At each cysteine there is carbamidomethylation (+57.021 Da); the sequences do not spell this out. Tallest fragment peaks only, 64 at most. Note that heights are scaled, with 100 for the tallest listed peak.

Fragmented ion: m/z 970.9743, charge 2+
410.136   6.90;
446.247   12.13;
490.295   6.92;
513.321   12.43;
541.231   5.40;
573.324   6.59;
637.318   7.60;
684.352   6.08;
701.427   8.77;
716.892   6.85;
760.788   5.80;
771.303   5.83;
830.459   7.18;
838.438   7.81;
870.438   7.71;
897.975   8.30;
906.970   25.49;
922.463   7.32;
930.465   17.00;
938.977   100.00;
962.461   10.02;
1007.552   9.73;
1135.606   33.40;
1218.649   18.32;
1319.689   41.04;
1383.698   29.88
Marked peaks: 490.295 y4, 637.318 y5, 1007.552 y8, 1135.606 y10, 1383.698 y12, 870.438 y16^2, 573.324 y5-64, 701.427 y6-64, 1218.649 y11-64, 1319.689 y12-64, 838.438 y16-64^2, 541.231 b6-17, 938.977 prec-64^2, 962.461 prec-17^2
Assignment: SNGGELTM(+15.99)GAIEKM(+15.99)ELTK [fairly confident]
Formula: C79H137N21O31S2 | Calculated monoisotopic mass: 1939.9231 Da | Mass error: +5.6 ppm | Matched intensity: 71% | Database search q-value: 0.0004 | Measured neutral mass: 1939.934 Da

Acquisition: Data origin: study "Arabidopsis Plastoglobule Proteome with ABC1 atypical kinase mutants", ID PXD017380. Sample source (organism): Arabidopsis thaliana. The study asks how loss of ABC1 atypical kinases changes the protein composition of chloroplast plastoglobules and thylakoids in Arabidopsis. Wild type and null mutants abc1k1, abc1k3 and abc1k6 were grown on soil, and plastoglobule and thylakoid proteins were separated on two gels (biological replicates). Each lane was cut into gel slices and analysed by label-free LC-MS/MS. The peptides come from proteins digested with trypsin. Acquisition was done on Q Exactive.